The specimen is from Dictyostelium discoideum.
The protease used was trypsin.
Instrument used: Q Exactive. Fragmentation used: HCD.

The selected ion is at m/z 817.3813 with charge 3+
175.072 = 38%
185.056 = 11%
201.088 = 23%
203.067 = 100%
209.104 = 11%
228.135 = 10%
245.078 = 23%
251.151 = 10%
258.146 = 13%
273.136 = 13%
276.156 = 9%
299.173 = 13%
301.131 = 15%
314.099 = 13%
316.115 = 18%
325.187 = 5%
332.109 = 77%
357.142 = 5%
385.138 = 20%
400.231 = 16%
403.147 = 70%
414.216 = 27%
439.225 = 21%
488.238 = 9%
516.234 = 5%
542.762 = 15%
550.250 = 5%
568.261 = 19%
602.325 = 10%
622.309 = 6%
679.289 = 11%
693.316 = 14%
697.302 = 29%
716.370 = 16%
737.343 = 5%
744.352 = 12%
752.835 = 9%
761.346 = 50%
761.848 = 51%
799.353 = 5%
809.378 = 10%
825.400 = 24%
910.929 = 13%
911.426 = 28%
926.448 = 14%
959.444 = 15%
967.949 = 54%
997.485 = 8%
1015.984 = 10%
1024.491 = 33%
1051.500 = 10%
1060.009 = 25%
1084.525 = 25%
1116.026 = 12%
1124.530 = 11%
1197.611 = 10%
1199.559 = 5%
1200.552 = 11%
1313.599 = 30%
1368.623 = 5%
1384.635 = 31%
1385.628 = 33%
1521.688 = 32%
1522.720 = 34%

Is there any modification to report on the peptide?
Nope.

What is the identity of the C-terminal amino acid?
Residue: lysine (K).

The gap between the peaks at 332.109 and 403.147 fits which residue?
A residue mass of 71.037, that of alanine (A), matches the observed gap of 71.038.

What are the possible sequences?
SDEAINWLHANDSATKEEYEK (confidence 99%)

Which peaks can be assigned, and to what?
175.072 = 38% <a2>
185.056 = 11% <b2-H2O>
201.088 = 23% <int. EA>
203.067 = 100% <b2>
209.104 = 11% <int. HA>
228.135 = 10% <int. IN>
245.078 = 23% <int. DE>
251.151 = 10% <int. LH>
258.146 = 13% <y2-H2O>
273.136 = 13% <int. NW-CO>
276.156 = 9% <y2>
299.173 = 13% <int. AIN>
301.131 = 15% <int. NW>
314.099 = 13% <b3-H2O>
316.115 = 18% <int. DEA>
325.187 = 5% <?>
332.109 = 77% <b3>
357.142 = 5% <?>
385.138 = 20% <b4-H2O>
400.231 = 16% <?>
403.147 = 70% <b4>
414.216 = 27% <int. INW>
439.225 = 21% <?>
488.238 = 9% <a5>
516.234 = 5% <b5>
542.762 = 15% <y9(2+)>
550.250 = 5% <y4-H2O>
568.261 = 19% <y4>
602.325 = 10% <?>
622.309 = 6% <?>
679.289 = 11% <y5-H2O>
693.316 = 14% <?>
697.302 = 29% <y5>
716.370 = 16% <?>
737.343 = 5% <?>
744.352 = 12% <?>
752.835 = 9% <y13-NH3(2+)>
761.346 = 50% <y13(2+)>
761.848 = 51% <y13(2+) 13C>
799.353 = 5% <?>
809.378 = 10% <y14-NH3(2+)>
825.400 = 24% <y6>
910.929 = 13% <y15(2+)>
911.426 = 28% <b8-H2O>
926.448 = 14% <y7>
959.444 = 15% <y16-NH3(2+)>
967.949 = 54% <y16(2+)>
997.485 = 8% <y8>
1015.984 = 10% <y17-NH3(2+)>
1024.491 = 33% <y17(2+)>
1051.500 = 10% <y18-NH3(2+)>
1060.009 = 25% <y18(2+)>
1084.525 = 25% <y9>
1116.026 = 12% <y19-NH3(2+)>
1124.530 = 11% <y19(2+)>
1197.611 = 10% <?>
1199.559 = 5% <?>
1200.552 = 11% <?>
1313.599 = 30% <y11>
1368.623 = 5% <?>
1384.635 = 31% <y12>
1385.628 = 33% <y12 13C>
1521.688 = 32% <y13>
1522.720 = 34% <?>

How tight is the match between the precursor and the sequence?
Theoretical m/z 817.3751; mass error +7.6 ppm.

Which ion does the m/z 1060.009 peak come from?
The signal at m/z 1060.009 corresponds to y18(2+), namely the last 18 residues (AINWLHANDSATKEEYEK), charge 2+.

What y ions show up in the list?
y2, y4, y5, y6, y7, y8, y9, y11, y12, y13, y15, y16, y17, y18 and y19.